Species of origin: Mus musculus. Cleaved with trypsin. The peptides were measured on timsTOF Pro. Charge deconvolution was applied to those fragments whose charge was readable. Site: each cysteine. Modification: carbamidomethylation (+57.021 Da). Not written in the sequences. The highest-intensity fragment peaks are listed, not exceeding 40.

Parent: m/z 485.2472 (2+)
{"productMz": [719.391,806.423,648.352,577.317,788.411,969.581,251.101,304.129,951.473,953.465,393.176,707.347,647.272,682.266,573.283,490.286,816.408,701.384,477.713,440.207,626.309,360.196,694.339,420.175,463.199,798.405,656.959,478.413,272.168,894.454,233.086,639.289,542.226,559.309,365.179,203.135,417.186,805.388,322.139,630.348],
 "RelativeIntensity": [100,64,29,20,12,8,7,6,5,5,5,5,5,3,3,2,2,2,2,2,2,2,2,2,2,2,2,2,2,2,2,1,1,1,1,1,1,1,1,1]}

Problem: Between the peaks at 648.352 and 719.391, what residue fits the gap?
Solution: A residue mass of 71.037, that of alanine (A), matches the observed gap of 71.039.

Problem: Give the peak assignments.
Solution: {"490.29": "y3+ +K[hydroxyisobutyryl]EK", "577.32": "y4+ +S", "648.35": "y5+ +A", "719.39": "y6+ +A", "360.20": "y6++", "806.42": "y7+ +S", "251.10": "b2+ +YS", "322.14": "b3+ +A", "393.18": "b4+ +A", "694.34": "b6+ +SK[hydroxyisobutyryl]", "559.31": "y4-H2O+", "630.35": "y5-H2O+", "701.38": "y6-H2O+", "788.41": "y7-H2O+", "304.13": "b3-H2O+", "365.18": "a4+"}

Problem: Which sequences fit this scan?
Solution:
- YSAASK[hydroxyisobutyryl]EK (0.90)

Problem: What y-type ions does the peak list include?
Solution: y3, y4, y5, y6 and y7.